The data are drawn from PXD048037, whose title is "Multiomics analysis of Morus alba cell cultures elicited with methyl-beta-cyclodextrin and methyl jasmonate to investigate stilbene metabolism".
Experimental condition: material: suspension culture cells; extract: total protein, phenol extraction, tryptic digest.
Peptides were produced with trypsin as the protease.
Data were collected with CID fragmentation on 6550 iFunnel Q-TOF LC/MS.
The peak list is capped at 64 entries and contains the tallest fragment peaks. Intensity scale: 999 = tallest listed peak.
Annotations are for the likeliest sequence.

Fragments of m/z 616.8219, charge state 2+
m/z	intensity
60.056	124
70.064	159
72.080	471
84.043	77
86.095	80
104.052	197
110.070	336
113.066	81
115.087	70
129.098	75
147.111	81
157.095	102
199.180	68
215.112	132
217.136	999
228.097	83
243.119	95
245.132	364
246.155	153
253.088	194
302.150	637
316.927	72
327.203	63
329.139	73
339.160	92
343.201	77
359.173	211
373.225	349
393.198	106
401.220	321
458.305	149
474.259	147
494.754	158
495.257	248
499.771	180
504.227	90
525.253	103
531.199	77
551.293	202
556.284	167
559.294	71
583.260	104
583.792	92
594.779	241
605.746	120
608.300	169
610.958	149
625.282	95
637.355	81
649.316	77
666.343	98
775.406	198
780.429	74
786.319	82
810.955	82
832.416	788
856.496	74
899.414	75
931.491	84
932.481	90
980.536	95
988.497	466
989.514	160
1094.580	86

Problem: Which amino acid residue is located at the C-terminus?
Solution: R, arginine.

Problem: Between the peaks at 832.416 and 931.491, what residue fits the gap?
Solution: Here the gap is 99.075, a match for valine (V) with its residue mass of 99.068.

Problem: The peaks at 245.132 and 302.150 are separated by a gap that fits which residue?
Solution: The step is 57.018; glycine (G) has residue mass 57.021 and matches it.

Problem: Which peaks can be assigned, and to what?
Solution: {"y2 +AR": 246.155, "y4 +LV": 458.305, "y7 +DSD": 775.406, "y8 +G": 832.416, "y9 +V": 931.491, "y10 +G": 988.497, "y10(2+)": 494.754, "y11(2+) +L": 551.293, "b2 +ML": 245.132, "b3 +G": 302.150, "b4 +V": 401.220, "a2": 217.136, "a4": 373.225, "precursor-NH3(2+)": 608.300, "int. GV": 157.095, "int. LGVG": 327.203, "imm. V": 72.080, "imm. L/I": 86.095, "imm. M": 104.052}

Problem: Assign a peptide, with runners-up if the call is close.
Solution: MLGVGDSDLVAR [0.99]